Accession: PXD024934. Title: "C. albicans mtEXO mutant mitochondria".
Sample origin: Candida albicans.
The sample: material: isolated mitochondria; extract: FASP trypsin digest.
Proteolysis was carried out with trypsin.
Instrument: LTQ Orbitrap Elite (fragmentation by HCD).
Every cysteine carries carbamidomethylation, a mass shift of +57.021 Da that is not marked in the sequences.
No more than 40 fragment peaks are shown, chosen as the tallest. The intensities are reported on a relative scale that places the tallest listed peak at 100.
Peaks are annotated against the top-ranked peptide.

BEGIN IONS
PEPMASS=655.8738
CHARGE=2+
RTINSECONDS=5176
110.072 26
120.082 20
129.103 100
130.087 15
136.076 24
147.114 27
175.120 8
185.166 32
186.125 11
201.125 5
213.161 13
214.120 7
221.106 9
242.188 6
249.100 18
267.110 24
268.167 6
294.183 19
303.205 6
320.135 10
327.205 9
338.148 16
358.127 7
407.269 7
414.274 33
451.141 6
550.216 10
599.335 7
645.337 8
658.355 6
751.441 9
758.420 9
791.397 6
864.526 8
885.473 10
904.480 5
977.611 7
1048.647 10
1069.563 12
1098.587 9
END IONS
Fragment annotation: 147.11 = y1; 414.27 = y4; 885.47 = y8; 1098.59 = y10; 599.34 = y11++; 213.16 = b2; 327.21 = b3; 129.10 = y1-H2O; 130.09 = y1-NH3; 185.17 = a2; 268.17 = int(LPG)
Possible sequences: {"LVNVDNELPGLK": "very high, 98%"}
Modified residues: none
Monoisotopic mass: 1309.7242 Da
Precursor mass error: +6.8 ppm
Bonds covered: 6 of 11
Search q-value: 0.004
Residues the ladder does not order: D5-L8, P9-L11
Looks chimeric with: LKDDYGVIIFK [z=2] - 242.19 = b2; 294.18 = y2; 407.27 = y3; 791.40 = b7; 904.48 = b8; 1069.56 = y9